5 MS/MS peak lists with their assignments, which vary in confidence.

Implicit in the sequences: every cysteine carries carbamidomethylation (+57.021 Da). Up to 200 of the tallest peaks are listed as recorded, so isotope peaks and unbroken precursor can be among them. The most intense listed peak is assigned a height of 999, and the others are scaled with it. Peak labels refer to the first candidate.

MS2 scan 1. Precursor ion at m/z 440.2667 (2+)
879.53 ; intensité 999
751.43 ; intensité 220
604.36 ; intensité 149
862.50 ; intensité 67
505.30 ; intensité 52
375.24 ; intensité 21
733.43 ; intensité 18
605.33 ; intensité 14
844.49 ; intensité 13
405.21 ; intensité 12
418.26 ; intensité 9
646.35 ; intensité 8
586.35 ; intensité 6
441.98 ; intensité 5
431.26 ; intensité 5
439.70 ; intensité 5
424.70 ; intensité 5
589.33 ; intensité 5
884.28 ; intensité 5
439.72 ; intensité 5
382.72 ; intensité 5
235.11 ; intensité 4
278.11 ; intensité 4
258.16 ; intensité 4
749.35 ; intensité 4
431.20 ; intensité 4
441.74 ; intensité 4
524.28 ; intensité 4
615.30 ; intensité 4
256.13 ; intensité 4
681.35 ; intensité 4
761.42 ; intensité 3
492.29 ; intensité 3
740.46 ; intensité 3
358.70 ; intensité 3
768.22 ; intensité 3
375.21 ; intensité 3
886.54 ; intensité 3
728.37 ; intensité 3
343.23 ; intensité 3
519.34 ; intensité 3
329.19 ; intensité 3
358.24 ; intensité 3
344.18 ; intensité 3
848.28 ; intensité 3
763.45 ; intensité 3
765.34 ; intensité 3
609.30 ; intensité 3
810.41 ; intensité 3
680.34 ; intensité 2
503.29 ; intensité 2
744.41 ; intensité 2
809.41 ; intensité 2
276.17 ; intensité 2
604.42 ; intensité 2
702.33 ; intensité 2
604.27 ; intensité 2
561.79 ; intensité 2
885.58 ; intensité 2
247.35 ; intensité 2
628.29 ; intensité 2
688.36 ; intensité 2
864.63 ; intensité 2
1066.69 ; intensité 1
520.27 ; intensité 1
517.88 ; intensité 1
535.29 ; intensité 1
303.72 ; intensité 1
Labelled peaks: 418.26 -> y(3), 505.30 -> y(4), 604.36 -> y(5), 751.43 -> y(6), 276.17 -> b(2), 375.24 -> b(3), 733.43 -> b(6), 586.35 -> y(5)-H2O, 258.16 -> b(2)-H2O, 358.70 -> b(6)-NH3++, 431.26 -> prec-H2O++, 879.53 -> prec
First choice: KFVSGK[hydroxyisobutyryl]K
Certainty: fair, 65%
Other candidates: KFVSGKK[hydroxyisobutyryl] [speculative, 5%]
The fragments leave the site open.
Neutral mass: 878.519 Da

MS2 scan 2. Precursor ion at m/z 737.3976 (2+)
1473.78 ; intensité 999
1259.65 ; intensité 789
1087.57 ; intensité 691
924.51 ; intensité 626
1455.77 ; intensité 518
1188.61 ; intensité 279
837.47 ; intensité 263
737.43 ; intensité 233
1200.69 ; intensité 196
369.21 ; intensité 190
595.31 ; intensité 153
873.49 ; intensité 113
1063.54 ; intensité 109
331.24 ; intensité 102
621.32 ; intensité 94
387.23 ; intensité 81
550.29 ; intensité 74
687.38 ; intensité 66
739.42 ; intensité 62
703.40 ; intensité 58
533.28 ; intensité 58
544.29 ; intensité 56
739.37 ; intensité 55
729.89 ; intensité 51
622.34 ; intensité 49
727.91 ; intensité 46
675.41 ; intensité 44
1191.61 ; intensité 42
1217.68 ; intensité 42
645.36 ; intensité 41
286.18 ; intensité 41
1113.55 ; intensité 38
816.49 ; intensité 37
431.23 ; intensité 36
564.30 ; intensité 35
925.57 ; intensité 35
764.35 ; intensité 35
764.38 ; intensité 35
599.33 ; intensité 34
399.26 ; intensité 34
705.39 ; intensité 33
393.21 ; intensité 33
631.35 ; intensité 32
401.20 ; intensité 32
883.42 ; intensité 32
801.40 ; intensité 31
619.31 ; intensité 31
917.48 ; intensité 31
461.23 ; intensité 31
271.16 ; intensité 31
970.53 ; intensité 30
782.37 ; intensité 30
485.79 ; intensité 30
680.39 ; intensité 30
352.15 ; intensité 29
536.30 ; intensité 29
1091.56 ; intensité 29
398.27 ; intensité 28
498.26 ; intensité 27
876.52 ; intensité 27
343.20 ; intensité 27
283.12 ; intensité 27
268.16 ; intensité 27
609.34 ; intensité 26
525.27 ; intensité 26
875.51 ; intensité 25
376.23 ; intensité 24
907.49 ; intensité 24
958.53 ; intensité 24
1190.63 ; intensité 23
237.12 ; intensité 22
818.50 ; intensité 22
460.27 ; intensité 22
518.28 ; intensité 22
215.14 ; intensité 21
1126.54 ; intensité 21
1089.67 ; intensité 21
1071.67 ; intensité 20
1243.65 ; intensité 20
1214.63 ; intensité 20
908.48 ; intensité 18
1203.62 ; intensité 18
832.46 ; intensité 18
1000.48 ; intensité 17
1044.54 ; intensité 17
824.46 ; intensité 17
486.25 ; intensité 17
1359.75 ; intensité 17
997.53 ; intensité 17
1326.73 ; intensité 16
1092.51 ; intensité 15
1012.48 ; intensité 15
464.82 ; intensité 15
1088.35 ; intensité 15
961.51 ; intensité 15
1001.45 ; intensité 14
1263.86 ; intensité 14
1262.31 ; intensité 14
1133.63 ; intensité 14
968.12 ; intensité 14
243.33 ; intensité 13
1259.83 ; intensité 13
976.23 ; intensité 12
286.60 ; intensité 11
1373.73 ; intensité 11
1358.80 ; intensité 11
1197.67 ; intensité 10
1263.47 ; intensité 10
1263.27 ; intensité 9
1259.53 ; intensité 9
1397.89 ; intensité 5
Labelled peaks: 331.24 -> y(3), 460.27 -> y(4), 837.47 -> y(6), 924.51 -> y(7), 1087.57 -> y(8), 544.29 -> y(8)++, 1188.61 -> y(9), 1259.65 -> y(10), 215.14 -> b(2), 286.18 -> b(3), 387.23 -> b(4), 550.29 -> b(5), 907.49 -> y(7)-NH3, 621.32 -> y(10)-H2O++, 268.16 -> b(3)-H2O, 369.21 -> b(4)-H2O, 619.31 -> b(6)-H2O, 782.37 -> b(7)-H2O, 1126.54 -> b(9)-NH3, 1473.78 -> prec
First choice: TLATYSYK[hydroxyisobutyryl]EALK
Certainty: good, 85%
Mods: hydroxyisobutyrylation on K8
Calculated mass: 1472.7763 Da
Neutral mass: 1472.781 Da

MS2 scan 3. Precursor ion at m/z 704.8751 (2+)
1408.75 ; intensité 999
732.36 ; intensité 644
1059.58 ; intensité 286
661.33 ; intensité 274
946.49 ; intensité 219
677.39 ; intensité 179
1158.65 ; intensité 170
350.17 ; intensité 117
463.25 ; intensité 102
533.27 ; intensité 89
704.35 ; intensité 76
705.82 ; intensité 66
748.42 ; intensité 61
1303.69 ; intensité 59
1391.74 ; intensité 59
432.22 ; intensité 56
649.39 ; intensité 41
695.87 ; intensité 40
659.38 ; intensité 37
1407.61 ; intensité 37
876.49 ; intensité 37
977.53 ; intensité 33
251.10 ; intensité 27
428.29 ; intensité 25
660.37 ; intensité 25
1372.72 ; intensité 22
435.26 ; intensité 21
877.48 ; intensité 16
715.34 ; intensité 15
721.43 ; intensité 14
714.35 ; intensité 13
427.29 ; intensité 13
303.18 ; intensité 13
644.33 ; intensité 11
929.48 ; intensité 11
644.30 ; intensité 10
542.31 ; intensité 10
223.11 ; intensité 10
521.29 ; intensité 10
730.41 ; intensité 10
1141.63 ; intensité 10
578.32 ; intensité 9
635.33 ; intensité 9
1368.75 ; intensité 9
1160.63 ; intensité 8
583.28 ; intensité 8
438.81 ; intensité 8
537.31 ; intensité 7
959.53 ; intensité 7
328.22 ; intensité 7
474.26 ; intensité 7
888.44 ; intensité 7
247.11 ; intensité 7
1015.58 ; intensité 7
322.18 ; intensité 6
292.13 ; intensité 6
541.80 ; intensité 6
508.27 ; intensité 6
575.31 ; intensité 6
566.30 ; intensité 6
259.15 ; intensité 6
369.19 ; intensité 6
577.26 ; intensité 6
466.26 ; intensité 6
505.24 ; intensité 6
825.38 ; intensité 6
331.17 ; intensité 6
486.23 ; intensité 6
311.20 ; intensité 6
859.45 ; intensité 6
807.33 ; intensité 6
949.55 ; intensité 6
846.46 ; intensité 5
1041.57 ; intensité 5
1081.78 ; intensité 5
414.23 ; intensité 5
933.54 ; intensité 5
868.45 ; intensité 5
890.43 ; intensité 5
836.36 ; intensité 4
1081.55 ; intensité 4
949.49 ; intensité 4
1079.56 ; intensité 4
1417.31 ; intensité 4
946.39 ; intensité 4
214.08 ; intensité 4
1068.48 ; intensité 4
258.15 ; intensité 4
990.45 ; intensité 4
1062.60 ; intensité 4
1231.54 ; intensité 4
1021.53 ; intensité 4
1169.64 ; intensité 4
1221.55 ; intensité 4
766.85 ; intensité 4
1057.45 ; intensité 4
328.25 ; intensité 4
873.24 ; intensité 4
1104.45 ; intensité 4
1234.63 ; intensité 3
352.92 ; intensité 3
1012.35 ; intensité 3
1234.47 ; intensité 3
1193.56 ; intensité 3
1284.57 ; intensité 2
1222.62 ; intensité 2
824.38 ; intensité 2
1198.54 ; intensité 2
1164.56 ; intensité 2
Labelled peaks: 432.22 -> y(4), 533.27 -> y(5), 661.33 -> y(6), 331.17 -> y(6)++, 732.36 -> y(7), 946.49 -> y(8), 1059.58 -> y(9), 1158.65 -> y(10), 251.10 -> b(2), 350.17 -> b(3), 463.25 -> b(4), 677.39 -> b(5), 748.42 -> b(6), 876.49 -> b(7), 977.53 -> b(8), 1234.63 -> b(11), 644.30 -> y(6)-NH3, 714.35 -> y(7)-H2O, 715.34 -> y(7)-NH3, 1041.57 -> y(9)-H2O, 521.29 -> y(9)-H2O++, 1141.63 -> y(10)-NH3, 1303.69 -> y(11)-H2O, 659.38 -> b(5)-H2O, 730.41 -> b(6)-H2O, 959.53 -> b(8)-H2O, 223.11 -> a(2), 322.18 -> a(3), 435.26 -> a(4), 649.39 -> a(5), 695.87 -> prec-H2O++, 1408.75 -> prec, 328.22 -> int. LK[hydroxyisobutyryl], 427.29 -> int. VLK[hydroxyisobutyryl]
First choice: SYVLK[hydroxyisobutyryl]AQTEGAR
Certainty: good, 90%
Mods: hydroxyisobutyrylation on K5
Calculated mass: 1407.7358 Da
Neutral mass: 1407.736 Da

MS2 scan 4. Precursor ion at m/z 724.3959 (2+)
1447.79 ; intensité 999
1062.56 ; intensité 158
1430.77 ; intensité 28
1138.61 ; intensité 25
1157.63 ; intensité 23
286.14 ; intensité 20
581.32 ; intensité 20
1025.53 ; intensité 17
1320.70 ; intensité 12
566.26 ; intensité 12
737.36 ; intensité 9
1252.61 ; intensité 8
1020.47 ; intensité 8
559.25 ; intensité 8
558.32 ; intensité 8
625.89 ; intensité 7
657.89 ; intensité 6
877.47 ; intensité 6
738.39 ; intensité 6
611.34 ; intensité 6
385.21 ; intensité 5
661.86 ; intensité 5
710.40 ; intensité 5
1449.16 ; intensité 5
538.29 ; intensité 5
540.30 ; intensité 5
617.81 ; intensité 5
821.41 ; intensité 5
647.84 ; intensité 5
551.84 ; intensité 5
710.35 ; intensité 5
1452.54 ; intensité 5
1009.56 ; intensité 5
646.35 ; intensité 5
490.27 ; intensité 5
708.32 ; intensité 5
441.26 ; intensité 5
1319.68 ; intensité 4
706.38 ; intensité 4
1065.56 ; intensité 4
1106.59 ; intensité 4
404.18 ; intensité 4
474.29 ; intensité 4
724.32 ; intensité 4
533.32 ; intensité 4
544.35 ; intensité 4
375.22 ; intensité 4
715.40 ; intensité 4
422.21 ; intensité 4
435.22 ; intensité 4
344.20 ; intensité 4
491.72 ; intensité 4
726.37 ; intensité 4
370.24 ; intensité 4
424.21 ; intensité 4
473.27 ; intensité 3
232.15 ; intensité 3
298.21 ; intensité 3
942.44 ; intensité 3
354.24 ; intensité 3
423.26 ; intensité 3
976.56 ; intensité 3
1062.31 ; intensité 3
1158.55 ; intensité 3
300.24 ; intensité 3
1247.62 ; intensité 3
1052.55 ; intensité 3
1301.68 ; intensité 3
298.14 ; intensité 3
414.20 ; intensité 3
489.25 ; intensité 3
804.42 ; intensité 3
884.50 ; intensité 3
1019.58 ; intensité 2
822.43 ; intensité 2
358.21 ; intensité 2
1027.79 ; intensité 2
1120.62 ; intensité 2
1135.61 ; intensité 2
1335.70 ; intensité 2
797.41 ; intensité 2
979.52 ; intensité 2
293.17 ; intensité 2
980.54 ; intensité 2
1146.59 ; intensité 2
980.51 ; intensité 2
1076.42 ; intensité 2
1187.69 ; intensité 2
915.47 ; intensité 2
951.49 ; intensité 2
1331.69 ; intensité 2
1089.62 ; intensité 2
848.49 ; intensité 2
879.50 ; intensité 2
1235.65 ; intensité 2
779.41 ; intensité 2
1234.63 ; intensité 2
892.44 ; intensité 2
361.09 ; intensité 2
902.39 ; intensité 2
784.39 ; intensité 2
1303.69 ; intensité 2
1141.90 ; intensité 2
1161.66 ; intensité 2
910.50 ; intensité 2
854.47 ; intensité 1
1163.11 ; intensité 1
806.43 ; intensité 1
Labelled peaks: 423.26 -> y(3), 538.29 -> y(4), 738.39 -> y(6), 710.40 -> b(5), 797.41 -> b(6), 910.50 -> b(7), 1025.53 -> b(8), 1138.61 -> b(9), 1301.68 -> b(10), 848.49 -> y(7)-H2O, 779.41 -> b(6)-H2O, 1120.62 -> b(9)-H2O, 715.40 -> prec-H2O++, 1447.79 -> prec
First choice: K[hydroxyisobutyryl]YFGKSLDLYK
Certainty: speculative, 30%
Other candidates: KYFGK[hydroxyisobutyryl]SLDLYK [speculative, 10%]
The fragments leave the site open.
Neutral mass: 1446.777 Da

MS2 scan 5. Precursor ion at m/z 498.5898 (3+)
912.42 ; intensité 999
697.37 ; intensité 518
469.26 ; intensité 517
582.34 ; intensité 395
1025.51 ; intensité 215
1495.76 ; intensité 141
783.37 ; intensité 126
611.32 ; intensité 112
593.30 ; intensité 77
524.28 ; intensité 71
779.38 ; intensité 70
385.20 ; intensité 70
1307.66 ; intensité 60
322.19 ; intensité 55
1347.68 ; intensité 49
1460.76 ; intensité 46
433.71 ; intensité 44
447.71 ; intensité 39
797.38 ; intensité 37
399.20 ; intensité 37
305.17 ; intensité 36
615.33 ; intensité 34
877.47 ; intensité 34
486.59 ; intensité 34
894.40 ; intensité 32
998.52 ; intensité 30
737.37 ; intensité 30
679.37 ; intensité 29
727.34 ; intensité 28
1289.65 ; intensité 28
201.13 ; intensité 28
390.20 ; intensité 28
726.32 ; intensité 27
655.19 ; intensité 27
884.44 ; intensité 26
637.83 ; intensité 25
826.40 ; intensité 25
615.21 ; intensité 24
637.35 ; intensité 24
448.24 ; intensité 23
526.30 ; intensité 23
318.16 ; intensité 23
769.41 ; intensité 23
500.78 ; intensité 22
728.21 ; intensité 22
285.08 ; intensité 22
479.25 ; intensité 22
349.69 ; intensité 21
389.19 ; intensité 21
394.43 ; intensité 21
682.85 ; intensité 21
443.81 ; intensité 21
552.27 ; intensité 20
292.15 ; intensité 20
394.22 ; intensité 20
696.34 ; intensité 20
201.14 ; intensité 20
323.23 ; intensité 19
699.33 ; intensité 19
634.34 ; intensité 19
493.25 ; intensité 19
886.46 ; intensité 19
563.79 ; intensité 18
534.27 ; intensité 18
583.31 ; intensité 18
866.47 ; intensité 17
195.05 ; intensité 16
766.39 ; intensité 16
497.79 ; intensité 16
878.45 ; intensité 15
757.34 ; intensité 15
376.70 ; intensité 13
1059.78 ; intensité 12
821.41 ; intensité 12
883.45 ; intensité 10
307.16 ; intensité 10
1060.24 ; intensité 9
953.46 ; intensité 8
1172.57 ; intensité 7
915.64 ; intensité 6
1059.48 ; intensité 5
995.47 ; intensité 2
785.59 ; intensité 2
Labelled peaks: 322.19 -> y(2), 469.26 -> y(3), 582.34 -> y(4), 697.37 -> y(5), 883.45 -> y(6), 1307.66 -> y(9), 524.28 -> b(4), 611.32 -> b(5), 797.38 -> b(6), 399.20 -> b(6)++, 912.42 -> b(7), 1025.51 -> b(8), 1172.57 -> b(9), 305.17 -> y(2)-NH3, 433.71 -> y(6)-NH3++, 953.46 -> y(7)-NH3, 1289.65 -> y(9)-H2O, 593.30 -> b(5)-H2O, 779.38 -> b(6)-H2O, 390.20 -> b(6)-H2O++, 894.40 -> b(7)-H2O, 447.71 -> b(7)-H2O++
First choice: SVHK[Lactyl]SWDIFFR
Certainty: good, 90%
Mods: lactylation on K4
Calculated mass: 1492.7463 Da
Neutral mass: 1492.748 Da

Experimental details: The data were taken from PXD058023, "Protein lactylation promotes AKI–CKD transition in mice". Sample origin: Mus musculus. Kidney tissue ground in liquid nitrogen and lysed in 8 M urea with deacetylase inhibitors (NAM, TSA). Proteins reduced with DTT, alkylated with iodoacetamide and digested with trypsin. Lactyl-lysine peptides enriched, analysed by LC-MS/MS on a timsTOF Pro. Cleaved with trypsin. Data were collected on timsTOF Pro. Charge deconvolution was applied to those fragments whose charge was readable.